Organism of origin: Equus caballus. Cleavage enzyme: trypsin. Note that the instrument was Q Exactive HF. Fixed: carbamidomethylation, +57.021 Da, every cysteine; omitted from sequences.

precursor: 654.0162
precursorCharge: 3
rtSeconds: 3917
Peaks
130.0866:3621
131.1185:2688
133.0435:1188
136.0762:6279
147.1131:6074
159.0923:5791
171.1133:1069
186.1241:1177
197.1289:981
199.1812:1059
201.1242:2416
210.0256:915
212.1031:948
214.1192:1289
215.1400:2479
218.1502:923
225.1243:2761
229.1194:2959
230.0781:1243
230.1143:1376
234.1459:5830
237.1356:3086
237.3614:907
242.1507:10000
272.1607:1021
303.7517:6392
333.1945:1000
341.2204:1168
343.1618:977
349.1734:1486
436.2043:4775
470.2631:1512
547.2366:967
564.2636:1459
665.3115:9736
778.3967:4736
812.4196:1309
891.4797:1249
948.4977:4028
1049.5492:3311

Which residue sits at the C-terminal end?
K (lysine).

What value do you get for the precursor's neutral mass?
Computed: 1959.027 Da. Method: (m/z − 1.00728) × 3.

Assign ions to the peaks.
147.1131 y1, 234.1459 y2, 349.1734 y3, 436.2043 y4, 564.2636 y5, 665.3115 y6, 778.3967 y7, 891.4797 y8, 948.4977 y9, 1049.5492 y10, 242.1507 b2, 341.2204 b3, 470.2631 b4, 812.4196 b7, 130.0866 y1-NH3, 547.2366 y5-NH3, 225.1243 b2-NH3, 171.1133 internal GL, 186.1241 internal NV-CO, 197.1289 internal LT-H2O, 201.1242 internal VT, 212.1031 internal TQ-H2O, 214.1192 internal NV, 215.1400 internal LT, 229.1194 internal VE, 230.0781 internal DN, 230.1143 internal TQ, 272.1607 internal TGL, 343.1618 internal LDN

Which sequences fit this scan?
{"LQVELDNVTGLLTQSDSK": "99%"}